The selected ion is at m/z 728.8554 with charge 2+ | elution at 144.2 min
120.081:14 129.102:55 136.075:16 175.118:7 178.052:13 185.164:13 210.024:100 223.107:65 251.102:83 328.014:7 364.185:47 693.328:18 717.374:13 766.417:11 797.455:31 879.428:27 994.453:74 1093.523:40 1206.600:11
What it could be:
1) SYLVDSVNEFQR (confidence 99%)
Formula: C64H97N17O22
Mass error: -2.2 ppm
Intensity explained: 62%
Bonds covered: 6 of 11
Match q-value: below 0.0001
Neutral mass: 1455.696 Da
Residues the ladder does not order: S1-Y2, S6-V7, N8-Q11
Peak assignments:
120.081 → Imm-F
136.075 → Imm-Y
175.118 → y1
223.107 → a2
251.102 → b2
364.185 → b3
693.328 → y5
879.428 → y7
994.453 → y8
1093.523 → y9
1206.600 → y10

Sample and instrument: Origin (species): Pseudomonas putida KT2440. Conditions of this sample: strain: PaW85 (KT2440 isogenic); material: whole cells; genotype: wild type; medium: M9 glucose + casamino acids; time: mid-log phase. Digestion: trypsin. Instrument of acquisition: LTQ Orbitrap XL.